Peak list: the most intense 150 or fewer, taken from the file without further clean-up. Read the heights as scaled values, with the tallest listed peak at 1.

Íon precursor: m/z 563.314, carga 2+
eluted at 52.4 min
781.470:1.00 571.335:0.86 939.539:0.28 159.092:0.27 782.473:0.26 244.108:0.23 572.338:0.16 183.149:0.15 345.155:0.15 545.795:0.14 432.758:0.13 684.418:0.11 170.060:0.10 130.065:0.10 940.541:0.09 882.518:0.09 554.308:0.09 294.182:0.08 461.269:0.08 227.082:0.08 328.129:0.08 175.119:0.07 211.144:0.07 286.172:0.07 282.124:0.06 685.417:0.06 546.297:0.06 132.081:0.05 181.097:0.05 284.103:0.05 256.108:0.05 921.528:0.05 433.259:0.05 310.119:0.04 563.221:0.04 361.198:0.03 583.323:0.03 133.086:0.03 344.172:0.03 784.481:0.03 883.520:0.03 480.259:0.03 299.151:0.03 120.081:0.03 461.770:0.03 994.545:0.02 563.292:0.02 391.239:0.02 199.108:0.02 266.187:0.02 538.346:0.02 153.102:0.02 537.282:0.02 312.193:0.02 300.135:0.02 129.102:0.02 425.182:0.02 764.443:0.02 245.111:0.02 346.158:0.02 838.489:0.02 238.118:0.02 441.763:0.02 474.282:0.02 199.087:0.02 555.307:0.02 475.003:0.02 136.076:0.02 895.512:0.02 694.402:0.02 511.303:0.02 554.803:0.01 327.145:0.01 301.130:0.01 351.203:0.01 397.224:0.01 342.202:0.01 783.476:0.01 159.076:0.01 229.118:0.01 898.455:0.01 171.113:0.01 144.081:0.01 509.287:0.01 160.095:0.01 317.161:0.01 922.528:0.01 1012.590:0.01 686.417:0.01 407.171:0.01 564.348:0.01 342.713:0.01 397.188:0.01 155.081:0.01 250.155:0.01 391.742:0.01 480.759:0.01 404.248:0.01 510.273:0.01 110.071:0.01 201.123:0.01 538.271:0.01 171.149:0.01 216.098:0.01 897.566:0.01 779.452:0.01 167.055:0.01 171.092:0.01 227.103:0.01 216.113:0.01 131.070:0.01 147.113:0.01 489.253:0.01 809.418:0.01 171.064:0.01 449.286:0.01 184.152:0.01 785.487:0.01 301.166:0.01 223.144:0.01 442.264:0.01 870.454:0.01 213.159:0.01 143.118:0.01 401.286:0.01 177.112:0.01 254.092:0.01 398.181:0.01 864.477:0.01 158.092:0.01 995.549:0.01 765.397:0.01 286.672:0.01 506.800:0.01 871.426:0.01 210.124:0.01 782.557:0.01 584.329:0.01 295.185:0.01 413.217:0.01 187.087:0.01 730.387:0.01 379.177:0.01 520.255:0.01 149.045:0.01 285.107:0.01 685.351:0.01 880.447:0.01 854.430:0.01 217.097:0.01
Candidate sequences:
1. WGTPIPIWR [0.99]
Cleavages seen: 8 of 8; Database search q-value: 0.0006; Protein match: Isoleucine--tRNA ligase, cytoplasmic (IleRS, Q8MSW0); Residues: 472-480; Specificity: one end was not made by the enzyme; Order taken from the database: none
Explained peaks: 781.470 -> y6, 571.335 -> y4, 939.539 -> y8, 159.092 -> W immonium, 782.473 -> y6 13C, 244.108 -> b2, 572.338 -> y4 13C, 183.149 -> PI-CO internal, 345.155 -> b3, 432.758 -> y7-H2O 2+, 684.418 -> y5, 940.541 -> y8 13C, 882.518 -> y7, 554.308 -> prec-H2O 2+, 294.182 -> TPI-H2O internal, 461.269 -> y8-H2O 2+, 175.119 -> y1, 211.144 -> PI internal, 286.172 -> y4 2+, 685.417 -> y5 13C, 181.097 -> TP-H2O internal, 921.528 -> y8-H2O, 433.259 -> y7-H2O 2+ 13C, 361.198 -> y2, 344.172 -> y2-NH3, 883.520 -> y7 13C, 461.770 -> y8-H2O 2+ 13C, 391.239 -> y6 2+, 199.108 -> TP internal, 537.282 -> b5-H2O, 312.193 -> TPI internal, 764.443 -> y6-NH3, 245.111 -> b2 13C, 346.158 -> b3 13C, 441.763 -> y7 2+, 474.282 -> y3, 555.307 -> prec-NH3 2+ 13C, 554.803 -> prec-NH3 2+, 327.145 -> b3-H2O, 397.224 -> PIW internal, 783.476 -> y6 13C2, 159.076 -> GT internal, 171.113 -> TP-CO internal, 160.095 -> W immonium 13C, 317.161 -> a3, 922.528 -> y8-H2O 13C, 686.417 -> y5 13C2, 342.713 -> y5 2+, 391.742 -> y6 2+ 13C, 216.113 -> a2, 184.152 -> PI-CO internal 13C, 442.264 -> y7 2+ 13C, 158.092 -> y1-NH3, 286.672 -> y4 2+ 13C, 295.185 -> TPI-H2O internal 13C

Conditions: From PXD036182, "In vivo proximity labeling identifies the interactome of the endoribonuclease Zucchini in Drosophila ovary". The sample derives from Drosophila melanogaster. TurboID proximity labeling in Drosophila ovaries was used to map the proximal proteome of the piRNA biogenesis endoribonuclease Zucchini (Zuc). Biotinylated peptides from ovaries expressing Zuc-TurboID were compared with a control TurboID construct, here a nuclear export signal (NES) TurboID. Proteins were cut into peptides with trypsin. MS instrument: Orbitrap Eclipse | fragmentation: HCD.